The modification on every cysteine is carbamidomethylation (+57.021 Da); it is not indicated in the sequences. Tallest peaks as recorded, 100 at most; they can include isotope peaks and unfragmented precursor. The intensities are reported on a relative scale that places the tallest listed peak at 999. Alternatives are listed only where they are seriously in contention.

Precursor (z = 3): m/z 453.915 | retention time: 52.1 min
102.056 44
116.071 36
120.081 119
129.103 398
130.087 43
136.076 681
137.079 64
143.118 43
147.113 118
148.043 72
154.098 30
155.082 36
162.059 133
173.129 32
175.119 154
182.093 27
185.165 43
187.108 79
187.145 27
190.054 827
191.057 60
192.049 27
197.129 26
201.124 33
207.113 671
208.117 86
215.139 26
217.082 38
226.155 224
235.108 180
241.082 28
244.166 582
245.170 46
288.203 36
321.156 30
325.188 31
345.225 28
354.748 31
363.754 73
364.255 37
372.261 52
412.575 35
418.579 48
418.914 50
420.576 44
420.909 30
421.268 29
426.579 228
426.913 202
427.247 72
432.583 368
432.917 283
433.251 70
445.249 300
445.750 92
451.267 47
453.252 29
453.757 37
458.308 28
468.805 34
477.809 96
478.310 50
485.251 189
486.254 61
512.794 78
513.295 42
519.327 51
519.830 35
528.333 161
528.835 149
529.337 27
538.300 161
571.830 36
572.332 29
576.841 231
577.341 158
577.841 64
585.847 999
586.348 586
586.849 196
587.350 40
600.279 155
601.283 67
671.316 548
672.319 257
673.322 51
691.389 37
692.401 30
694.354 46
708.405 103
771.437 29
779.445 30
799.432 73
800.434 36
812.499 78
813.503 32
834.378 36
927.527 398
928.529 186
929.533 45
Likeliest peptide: (ac)-M(ox)DTLDRVVKPK
ID confidence: very strong, 99%
Runners-up: none
Bonds covered: 8 of 10; Protein's organism: Homo sapiens; Residues the ladder does not order: R6-V8
Annotation: 147.113 (y1 +K), 244.166 (y2 +P), 372.261 (y3 +K), 363.754 (y6(2+) +RVV), 421.268 (y7(2+) +D), 477.809 (y8(2+) +L), 528.333 (y9(2+) +T), 585.847 (y10(2+) +D), 190.054 (b1 +(ac)-M(ox)), 129.103 (y1-H2O), 130.087 (y1-NH3), 226.155 (y2-H2O), 468.805 (y8-H2O(2+)), 519.327 (y9-H2O(2+)), 576.841 (y10-H2O(2+)), 241.082 (b2-CH4SO), 162.059 (a1), 432.583 (p-CH4SO(3+)), 191.057 (b1+i), 245.170 (y2+i), 364.255 (y6(2+)+i), 432.917 (p-CH4SO(3+)+i), 433.251 (p-CH4SO(3+)+2i), 478.310 (y8(2+)+i), 519.830 (y9-H2O(2+)+i), 528.835 (y9(2+)+i), 529.337 (y9(2+)+2i), 577.341 (y10-H2O(2+)+i), 577.841 (y10-H2O(2+)+2i), 586.348 (y10(2+)+i), 586.849 (y10(2+)+2i), 587.350 (y10(2+)+3i)

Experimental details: The sample is from Homo sapiens. The sample: strain: K562; material: nuclear fraction; extract: total protein; method: nanoLC-MS/MS Q Exactive Plus, data-dependent. Digestion was done with trypsin. The experiment used HCD for fragmentation.